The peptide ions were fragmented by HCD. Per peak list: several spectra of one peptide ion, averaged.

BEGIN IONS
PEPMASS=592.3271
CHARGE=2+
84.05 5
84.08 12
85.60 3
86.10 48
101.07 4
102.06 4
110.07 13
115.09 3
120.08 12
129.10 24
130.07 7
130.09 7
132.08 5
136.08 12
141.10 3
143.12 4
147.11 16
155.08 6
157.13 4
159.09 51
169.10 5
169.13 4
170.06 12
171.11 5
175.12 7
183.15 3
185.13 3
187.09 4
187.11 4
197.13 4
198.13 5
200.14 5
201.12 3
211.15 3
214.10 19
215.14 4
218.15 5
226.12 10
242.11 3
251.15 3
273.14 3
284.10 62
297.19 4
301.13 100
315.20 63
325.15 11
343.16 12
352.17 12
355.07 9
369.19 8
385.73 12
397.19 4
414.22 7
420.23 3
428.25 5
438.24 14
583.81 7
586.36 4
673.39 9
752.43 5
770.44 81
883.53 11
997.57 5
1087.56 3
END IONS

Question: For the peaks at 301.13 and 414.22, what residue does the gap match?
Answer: The gap comes to 113.09. The residue that fits is leucine or isoleucine (L/I), residue mass 113.08.

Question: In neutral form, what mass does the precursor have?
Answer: Multiplying (m/z − 1.00728) by 2 gives a neutral mass of 1182.640 Da.

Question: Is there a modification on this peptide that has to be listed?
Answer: No modification to report.

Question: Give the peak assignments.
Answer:
- immonium K-NH3, 84.08
- immonium L/I, 86.10
- y1-H2O, 129.10
- y1-NH3, 130.09
- internal PA-CO, 141.10
- y1, 147.11
- immonium W, 159.09
- internal PA, 169.10
- internal IP-CO, 183.15
- internal TI-H2O, 197.13
- y2-H2O, 200.14
- y2-NH3, 201.12
- internal IP, 211.15
- internal TI, 215.14
- y2, 218.15
- internal PSG, 242.11
- a2, 273.14
- b2-NH3, 284.10
- y3-H2O, 297.19
- b2, 301.13
- y3, 315.20
- internal PSGT, 343.16
- y8++, 385.73
- b3-NH3, 397.19
- b3, 414.22
- y6, 586.36
- y7, 673.39
- y8-H2O, 752.43
- y8, 770.44
- y9, 883.53
- y10, 997.57

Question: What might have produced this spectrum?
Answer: WNIPSGTIPAK
Posterior probability: 99%